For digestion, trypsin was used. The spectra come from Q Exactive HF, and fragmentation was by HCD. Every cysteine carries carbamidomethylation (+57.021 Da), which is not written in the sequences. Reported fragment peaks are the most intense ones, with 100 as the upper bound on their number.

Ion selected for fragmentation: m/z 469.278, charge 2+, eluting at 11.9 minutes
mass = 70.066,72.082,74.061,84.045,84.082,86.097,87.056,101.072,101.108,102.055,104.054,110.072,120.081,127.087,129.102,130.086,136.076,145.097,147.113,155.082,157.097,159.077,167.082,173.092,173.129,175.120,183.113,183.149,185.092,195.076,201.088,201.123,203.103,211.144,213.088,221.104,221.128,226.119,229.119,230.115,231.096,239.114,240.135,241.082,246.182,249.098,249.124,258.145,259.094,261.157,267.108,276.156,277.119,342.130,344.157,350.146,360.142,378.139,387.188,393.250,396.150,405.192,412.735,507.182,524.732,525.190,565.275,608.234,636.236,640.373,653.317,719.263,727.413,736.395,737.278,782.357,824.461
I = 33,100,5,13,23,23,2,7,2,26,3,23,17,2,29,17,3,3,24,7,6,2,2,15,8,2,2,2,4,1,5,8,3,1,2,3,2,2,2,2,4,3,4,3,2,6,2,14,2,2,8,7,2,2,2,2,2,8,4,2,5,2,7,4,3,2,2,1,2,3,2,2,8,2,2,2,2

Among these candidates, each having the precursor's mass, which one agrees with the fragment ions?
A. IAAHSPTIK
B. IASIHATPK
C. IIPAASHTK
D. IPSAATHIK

Which one? D, IPSAATHIK.

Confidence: very high
Interpreted peaks: 147.113 (y1) | 640.373 (y6) | 727.413 (y7) | 824.461 (y8) | 412.735 (y8++) | 211.144 (b2) | 129.102 (y1-H2O) | 130.086 (y1-NH3) | 183.149 (a2) | 230.115 (int(SAA)) | 565.275 (int(PSAATH)) | 70.066 (immonium P) | 74.061 (immonium T) | 84.082 (immonium K-NH3) | 86.097 (immonium L/I) | 101.108 (immonium K) | 110.072 (immonium H)